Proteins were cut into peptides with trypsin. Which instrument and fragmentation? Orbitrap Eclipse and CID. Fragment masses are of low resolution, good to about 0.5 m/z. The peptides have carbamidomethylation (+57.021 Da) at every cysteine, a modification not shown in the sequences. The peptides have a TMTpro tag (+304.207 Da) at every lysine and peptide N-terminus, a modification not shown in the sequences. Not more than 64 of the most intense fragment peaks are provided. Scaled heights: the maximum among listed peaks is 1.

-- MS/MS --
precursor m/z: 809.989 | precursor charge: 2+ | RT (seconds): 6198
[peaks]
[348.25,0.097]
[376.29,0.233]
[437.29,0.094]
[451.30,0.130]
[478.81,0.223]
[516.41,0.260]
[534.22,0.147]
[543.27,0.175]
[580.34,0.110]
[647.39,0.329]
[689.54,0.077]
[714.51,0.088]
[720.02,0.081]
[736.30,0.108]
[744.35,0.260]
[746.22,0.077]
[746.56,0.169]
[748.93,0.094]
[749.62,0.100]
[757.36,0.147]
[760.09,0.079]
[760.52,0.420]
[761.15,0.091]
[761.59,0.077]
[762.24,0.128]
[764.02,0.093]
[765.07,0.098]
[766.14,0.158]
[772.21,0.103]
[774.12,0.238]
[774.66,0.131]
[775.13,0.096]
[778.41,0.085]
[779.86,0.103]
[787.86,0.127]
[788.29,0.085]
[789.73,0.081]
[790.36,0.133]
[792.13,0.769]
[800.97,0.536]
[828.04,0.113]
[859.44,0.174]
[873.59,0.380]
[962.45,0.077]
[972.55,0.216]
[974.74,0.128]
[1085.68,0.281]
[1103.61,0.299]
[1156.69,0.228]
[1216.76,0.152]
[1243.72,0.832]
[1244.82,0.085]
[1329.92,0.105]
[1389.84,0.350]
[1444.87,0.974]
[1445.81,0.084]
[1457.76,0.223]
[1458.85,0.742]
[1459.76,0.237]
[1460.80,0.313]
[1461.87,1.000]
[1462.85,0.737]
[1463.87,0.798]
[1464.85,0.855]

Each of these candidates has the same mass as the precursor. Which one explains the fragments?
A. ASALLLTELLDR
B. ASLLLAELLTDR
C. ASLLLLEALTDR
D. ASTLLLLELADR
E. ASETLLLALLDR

A
How many b and y ions does each candidate match? 18 for A, 8 for B, 6 for C, 6 for D and 8 for E.

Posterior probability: 99%
Matched peaks: 348.25 is a1, 376.29 is b1, 516.41 is y4 or b3-H2O, 534.22 is b3, 543.27 is y9^2+, 647.39 is b4, 746.56 is y6, 760.52 is b5, 800.97 is p-H2O^2+, 859.44 is y7, 873.59 is b6, 972.55 is y8, 974.74 is b7, 1085.68 is y9, 1103.61 is b8, 1156.69 is y10, 1216.76 is b9, 1243.72 is y11, 1244.82 is y11 isotope, 1329.92 is b10, 1444.87 is b11, 1445.81 is b11 isotope